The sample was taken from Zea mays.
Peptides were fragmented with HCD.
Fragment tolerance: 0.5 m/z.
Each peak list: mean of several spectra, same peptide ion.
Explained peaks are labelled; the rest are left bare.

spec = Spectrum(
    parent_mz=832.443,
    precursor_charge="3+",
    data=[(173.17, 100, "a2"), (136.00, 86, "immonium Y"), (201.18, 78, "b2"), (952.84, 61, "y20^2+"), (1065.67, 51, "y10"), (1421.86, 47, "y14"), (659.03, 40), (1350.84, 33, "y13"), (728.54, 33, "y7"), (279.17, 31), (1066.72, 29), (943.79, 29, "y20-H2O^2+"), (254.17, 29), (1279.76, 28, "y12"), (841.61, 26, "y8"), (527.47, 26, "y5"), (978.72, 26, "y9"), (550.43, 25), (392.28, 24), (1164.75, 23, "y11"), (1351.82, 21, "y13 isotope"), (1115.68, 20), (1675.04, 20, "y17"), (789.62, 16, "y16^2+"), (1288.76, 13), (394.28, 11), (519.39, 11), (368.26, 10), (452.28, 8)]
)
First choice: SLYDIAGTPGVAADVSHINSPALVK
Match probability: 99%
Mods: none | Calculated monoisotopic mass: 2494.3068 Da